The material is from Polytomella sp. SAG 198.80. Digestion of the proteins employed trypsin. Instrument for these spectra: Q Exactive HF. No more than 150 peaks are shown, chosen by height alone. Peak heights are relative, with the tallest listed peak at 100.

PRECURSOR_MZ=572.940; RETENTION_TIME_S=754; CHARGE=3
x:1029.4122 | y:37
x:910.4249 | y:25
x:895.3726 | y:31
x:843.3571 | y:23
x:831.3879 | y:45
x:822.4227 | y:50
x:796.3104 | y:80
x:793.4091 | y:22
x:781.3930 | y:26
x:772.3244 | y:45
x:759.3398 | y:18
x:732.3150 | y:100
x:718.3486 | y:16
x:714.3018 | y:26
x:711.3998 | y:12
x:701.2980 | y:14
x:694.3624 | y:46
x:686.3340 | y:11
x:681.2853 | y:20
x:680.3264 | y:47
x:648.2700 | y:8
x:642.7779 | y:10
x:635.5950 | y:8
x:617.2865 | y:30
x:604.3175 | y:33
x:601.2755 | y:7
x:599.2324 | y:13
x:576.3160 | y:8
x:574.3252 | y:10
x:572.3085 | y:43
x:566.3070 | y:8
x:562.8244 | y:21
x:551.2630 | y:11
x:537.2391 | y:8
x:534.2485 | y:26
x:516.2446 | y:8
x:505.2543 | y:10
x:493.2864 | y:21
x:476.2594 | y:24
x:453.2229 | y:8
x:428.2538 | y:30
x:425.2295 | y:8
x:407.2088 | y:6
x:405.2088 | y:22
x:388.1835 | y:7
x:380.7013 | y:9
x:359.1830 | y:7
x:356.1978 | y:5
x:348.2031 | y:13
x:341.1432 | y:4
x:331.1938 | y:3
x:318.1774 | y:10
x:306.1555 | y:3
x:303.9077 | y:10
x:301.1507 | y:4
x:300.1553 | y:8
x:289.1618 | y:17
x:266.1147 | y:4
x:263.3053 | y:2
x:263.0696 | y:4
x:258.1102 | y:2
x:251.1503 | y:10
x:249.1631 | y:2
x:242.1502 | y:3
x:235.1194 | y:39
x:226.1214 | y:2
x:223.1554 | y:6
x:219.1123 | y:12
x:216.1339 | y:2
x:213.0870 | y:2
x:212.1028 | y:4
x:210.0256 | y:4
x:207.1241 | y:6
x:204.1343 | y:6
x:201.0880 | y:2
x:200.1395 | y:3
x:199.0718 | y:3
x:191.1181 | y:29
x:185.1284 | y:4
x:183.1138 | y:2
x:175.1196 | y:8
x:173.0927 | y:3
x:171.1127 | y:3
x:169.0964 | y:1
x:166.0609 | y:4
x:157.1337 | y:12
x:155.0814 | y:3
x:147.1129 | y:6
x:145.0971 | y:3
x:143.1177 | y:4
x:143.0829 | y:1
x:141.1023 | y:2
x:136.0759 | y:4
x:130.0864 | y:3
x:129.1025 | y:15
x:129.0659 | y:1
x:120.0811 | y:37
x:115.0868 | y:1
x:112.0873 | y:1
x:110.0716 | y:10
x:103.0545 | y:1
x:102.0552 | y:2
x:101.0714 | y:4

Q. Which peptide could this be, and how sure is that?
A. FAPHIQQVDM(+15.99)ESNGK, confident

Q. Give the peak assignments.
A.
ion	m/z
y7-CH4SO	732.32
y7	796.31
b7	822.42
b6	694.36
F immonium	120.08
PHIQQ internal	604.32
y8	895.37
y6-CH4SO	617.29
a2	191.12
y5	534.25
PHIQ internal	476.26
y4	405.21
y6	681.29
y1-H2O	129.10
PHI internal	348.20
b2	219.11
H immonium	110.07
y3	318.18
y5-H2O	516.24
b5	566.31
b4	453.22
a4	425.23
y4-NH3	388.18
y1	147.11
y2	204.13
y6++	341.14
Q immonium	101.07
y3-NH3	301.15
APH internal	306.16
y1-NH3	130.09
E immonium	102.06

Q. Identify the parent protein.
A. Glucose-6-phosphate isomerase (PPAR00522_LOCUS15570, A0A7S0YIS7, Polytomella parva), residues 414 to 428; number of other genes with the same peptide: 1.